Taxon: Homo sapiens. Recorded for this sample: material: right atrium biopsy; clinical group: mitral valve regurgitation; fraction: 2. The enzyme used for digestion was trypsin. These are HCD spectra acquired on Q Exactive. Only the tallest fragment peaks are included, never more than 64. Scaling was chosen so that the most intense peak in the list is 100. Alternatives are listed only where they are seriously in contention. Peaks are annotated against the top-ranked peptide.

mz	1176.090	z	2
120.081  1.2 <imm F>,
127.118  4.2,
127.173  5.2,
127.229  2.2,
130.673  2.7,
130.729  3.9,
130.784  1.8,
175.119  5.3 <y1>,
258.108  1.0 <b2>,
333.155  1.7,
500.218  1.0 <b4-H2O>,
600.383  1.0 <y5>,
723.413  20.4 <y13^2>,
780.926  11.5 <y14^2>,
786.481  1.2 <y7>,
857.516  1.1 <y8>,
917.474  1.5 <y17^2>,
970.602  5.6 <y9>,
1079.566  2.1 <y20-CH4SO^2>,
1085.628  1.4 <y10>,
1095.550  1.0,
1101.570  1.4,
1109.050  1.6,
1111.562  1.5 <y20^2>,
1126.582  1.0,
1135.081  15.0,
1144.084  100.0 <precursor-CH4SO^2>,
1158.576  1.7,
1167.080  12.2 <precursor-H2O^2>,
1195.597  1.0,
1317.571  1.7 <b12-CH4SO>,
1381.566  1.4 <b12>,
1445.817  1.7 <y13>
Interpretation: EQLM(+15.99)ASDDFGRDLASVQALLR (near certain, 99%)
Modifications: oxidation on M4; Molecular formula: C99H163N29O35S; Bond coverage: 11 of 20; Taxon: Homo sapiens; Observed mass: 2350.165 Da; Stretches of unproven order: L3-M4, A5-D7, F9-R11, S15-V16, Q17-L20